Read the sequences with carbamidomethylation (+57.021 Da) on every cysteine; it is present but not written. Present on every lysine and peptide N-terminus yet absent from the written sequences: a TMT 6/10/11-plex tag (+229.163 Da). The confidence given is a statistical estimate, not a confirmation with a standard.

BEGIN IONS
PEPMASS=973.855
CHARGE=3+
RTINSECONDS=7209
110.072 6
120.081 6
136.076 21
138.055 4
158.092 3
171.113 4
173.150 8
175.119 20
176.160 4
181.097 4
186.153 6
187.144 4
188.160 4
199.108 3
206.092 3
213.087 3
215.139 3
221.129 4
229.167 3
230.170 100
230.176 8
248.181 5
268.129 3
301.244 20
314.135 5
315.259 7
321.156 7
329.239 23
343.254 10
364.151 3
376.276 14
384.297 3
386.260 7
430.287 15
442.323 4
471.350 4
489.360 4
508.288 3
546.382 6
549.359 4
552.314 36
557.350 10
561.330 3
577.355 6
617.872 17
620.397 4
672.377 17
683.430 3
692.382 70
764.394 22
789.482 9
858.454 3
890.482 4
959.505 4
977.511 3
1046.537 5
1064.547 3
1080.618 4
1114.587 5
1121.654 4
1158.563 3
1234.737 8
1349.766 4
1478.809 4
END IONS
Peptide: VTFDPTSSYTLEDLKPDTLYR
Assignment confidence: high, 99%
Lower-ranked matches: none close
Formula: C127[13C]8H209N27[15N]2O42 | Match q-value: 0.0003 | Taxon: Homo sapiens
Fragment annotation:
immonium F 120.081
immonium Y 136.076
y1-NH3 158.092
PT-CO internal 171.113
y1 175.119
PT-H2O internal 181.097
TL-CO internal 187.144
PT internal 199.108
DP internal 213.087
TL internal 215.139
intact tag 230.170
a1 301.244
DPT internal 314.135
y2-NH3 321.156
b1 329.239
TFD internal 364.151
b2 430.287
LK internal 471.350
a3 549.359
y4 552.314
y7++ 561.330
b3 577.355
y8++ 617.872
DLKP internal 683.430
b4 692.382
y6 764.394
b6 890.482
b7-H2O 959.505
b7 977.511
b8-H2O 1046.537
b8 1064.547
y17++ 1114.587
y7 1121.654
y8 1234.737
y9 1349.766
y10 1478.809
Apparently also in the isolation window: IVDDWANDGWGLK (2+, m/z 974.03): y1 376.276, b2 442.323, y2 489.360, y3 546.382, b3 557.350, b4 672.377, y5 789.482, b5 858.454, b8 1158.563

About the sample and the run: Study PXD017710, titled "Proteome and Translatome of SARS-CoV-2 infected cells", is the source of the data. The analysed material came from Homo sapiens. Digestion enzyme: trypsin. These are HCD spectra acquired on Q Exactive HF.